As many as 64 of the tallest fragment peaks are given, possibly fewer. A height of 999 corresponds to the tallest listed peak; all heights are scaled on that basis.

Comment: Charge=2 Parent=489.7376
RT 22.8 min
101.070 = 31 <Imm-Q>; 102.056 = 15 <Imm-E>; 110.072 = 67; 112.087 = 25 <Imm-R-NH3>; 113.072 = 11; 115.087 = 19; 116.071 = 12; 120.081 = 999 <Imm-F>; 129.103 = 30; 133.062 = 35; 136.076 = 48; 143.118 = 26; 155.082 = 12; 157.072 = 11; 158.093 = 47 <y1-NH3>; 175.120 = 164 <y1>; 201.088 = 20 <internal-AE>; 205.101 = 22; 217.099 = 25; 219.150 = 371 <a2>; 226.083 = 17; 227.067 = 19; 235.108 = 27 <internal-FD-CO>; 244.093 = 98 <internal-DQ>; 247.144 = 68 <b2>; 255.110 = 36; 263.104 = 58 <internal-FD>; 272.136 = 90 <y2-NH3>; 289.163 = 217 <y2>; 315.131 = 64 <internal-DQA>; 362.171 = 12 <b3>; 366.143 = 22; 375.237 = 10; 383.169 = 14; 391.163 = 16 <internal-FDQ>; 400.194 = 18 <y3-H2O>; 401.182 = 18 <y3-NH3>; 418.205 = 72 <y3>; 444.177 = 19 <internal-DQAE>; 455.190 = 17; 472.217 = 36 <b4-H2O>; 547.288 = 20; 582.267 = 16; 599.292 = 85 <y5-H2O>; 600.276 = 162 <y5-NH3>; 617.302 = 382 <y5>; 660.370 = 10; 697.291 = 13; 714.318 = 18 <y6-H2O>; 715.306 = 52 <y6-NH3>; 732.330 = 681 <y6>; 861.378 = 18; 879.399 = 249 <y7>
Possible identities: {"VFDQAENR": "firm"}
Mods: none; Chemical formula: C41H63N13O15; Theoretical neutral mass: 977.4567 Da; Mass error: +4.1 ppm; Matched intensity: 89%; Cleavages seen: 6 of 7; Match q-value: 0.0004; Source protein: Ornithine carbamoyltransferase (HMPREF9195_01151, A0AA87TEX5); Position in protein: 310-317; Order taken from the database: Q4-A5

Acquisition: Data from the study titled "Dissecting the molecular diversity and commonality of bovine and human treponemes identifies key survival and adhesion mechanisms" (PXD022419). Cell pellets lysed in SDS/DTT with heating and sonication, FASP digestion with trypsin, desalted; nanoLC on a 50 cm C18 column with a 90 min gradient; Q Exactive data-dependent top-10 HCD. Sample details: organism: Treponema sp. T19; material: cell pellet. The proteins had been digested by trypsin. Data acquired on Q Exactive.